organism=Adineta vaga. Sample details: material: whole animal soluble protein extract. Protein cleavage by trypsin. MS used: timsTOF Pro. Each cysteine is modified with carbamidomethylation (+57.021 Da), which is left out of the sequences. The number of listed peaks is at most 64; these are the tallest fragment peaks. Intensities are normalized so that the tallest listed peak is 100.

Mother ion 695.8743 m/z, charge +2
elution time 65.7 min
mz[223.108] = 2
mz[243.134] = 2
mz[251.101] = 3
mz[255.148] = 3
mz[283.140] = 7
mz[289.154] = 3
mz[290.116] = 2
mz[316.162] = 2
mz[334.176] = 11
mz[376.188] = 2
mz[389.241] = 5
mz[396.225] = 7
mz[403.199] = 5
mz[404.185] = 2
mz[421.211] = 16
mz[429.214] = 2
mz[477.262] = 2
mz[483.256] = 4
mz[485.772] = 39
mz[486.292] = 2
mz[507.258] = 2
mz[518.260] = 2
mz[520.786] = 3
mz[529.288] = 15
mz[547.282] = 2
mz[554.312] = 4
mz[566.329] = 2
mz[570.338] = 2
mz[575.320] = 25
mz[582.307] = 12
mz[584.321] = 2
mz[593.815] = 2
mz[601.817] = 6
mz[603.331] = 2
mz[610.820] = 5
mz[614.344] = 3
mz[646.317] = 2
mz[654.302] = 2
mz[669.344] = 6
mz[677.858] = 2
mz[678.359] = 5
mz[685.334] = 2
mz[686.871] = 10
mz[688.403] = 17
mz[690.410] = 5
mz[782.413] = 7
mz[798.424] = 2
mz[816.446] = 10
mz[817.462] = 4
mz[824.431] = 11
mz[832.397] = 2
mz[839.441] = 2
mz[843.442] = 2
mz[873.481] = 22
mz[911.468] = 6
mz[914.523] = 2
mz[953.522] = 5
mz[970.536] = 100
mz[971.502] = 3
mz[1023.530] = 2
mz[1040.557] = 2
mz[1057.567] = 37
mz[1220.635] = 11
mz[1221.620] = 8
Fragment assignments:
223.108	internal-YS-CO
243.134	internal-LE
251.101	internal-YS
283.140	internal-PGQ
316.162	b3-H2O
334.176	b3
389.241	y3
396.225	internal-PGQL
403.199	b4-H2O
421.211	b4
429.214	internal-WLE
477.262	y8-NH3(2+)
485.772	y8(2+)
518.260	b5
529.288	y9(2+)
575.320	y4
582.307	internal-PGQLW
601.817	y10-H2O(2+)
610.820	y10(2+)
685.334	b7-H2O
686.871	parent-H2O(2+)
688.403	y5
873.481	y7
970.536	y8
1057.567	y9
1220.635	y10
Best candidate: GLYSPGQLWLEK (99%)
PTMs: none; Elemental formula: C66H99N15O18; Monoisotopic mass: 1389.7293 Da; Bonds covered: 7 of 11; Observed mass: 1389.734 Da